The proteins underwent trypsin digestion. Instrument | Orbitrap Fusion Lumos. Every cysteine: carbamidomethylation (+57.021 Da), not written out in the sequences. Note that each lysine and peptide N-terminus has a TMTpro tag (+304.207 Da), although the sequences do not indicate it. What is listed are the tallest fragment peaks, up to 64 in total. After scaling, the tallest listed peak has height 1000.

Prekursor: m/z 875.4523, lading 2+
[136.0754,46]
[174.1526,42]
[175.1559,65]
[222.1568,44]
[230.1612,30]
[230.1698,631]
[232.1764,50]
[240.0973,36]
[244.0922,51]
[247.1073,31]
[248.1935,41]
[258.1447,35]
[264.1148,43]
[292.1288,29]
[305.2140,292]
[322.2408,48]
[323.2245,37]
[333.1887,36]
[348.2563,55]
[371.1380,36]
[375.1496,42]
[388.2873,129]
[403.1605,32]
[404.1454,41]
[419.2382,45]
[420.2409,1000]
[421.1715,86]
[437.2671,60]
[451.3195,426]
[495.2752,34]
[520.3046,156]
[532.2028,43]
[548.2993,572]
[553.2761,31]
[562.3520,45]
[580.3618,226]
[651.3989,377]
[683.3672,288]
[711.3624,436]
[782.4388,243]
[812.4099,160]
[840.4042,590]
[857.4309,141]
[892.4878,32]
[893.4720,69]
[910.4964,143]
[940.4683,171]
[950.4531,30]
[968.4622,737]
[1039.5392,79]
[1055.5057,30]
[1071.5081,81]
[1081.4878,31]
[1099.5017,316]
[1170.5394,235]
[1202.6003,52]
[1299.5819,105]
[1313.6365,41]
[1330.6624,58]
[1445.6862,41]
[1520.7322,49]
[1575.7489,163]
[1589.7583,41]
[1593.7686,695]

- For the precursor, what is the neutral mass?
  1748.890 Da, where the mass equals 2 times (m/z − 1.00728).

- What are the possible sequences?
  DQYEQMAEK
Confidence in the match: high, 99%
Close rivals: none in contention

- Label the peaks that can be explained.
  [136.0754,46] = immonium Y
[174.1526,42] = none
[175.1559,65] = none
[222.1568,44] = none
[230.1612,30] = none
[230.1698,631] = none
[232.1764,50] = none
[240.0973,36] = none
[244.0922,51] = none
[247.1073,31] = none
[248.1935,41] = none
[258.1447,35] = none
[264.1148,43] = none
[292.1288,29] = internal-QY
[305.2140,292] = whole tag
[322.2408,48] = none
[323.2245,37] = none
[333.1887,36] = none
[348.2563,55] = none
[371.1380,36] = none
[375.1496,42] = none
[388.2873,129] = none
[403.1605,32] = internal-QYE-H2O
[404.1454,41] = none
[419.2382,45] = none
[420.2409,1000] = b1
[421.1715,86] = internal-QYE
[437.2671,60] = none
[451.3195,426] = y1
[495.2752,34] = none
[520.3046,156] = a2
[532.2028,43] = none
[548.2993,572] = b2
[553.2761,31] = none
[562.3520,45] = y2-H2O
[580.3618,226] = y2
[651.3989,377] = y3
[683.3672,288] = a3
[711.3624,436] = b3
[782.4388,243] = y4
[812.4099,160] = a4
[840.4042,590] = b4
[857.4309,141] = none
[892.4878,32] = y5-H2O
[893.4720,69] = y5-NH3
[910.4964,143] = y5
[940.4683,171] = a5
[950.4531,30] = b5-H2O
[968.4622,737] = b5
[1039.5392,79] = y6
[1055.5057,30] = none
[1071.5081,81] = a6
[1081.4878,31] = b6-H2O
[1099.5017,316] = b6
[1170.5394,235] = b7
[1202.6003,52] = y7
[1299.5819,105] = b8
[1313.6365,41] = y8-NH3
[1330.6624,58] = y8
[1445.6862,41] = none
[1520.7322,49] = none
[1575.7489,163] = none
[1589.7583,41] = none
[1593.7686,695] = none

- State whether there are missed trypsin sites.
  Missed sites: 0.

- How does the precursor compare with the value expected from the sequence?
  Taking 875.4523 as the calculated m/z, the error equals 0.0 ppm.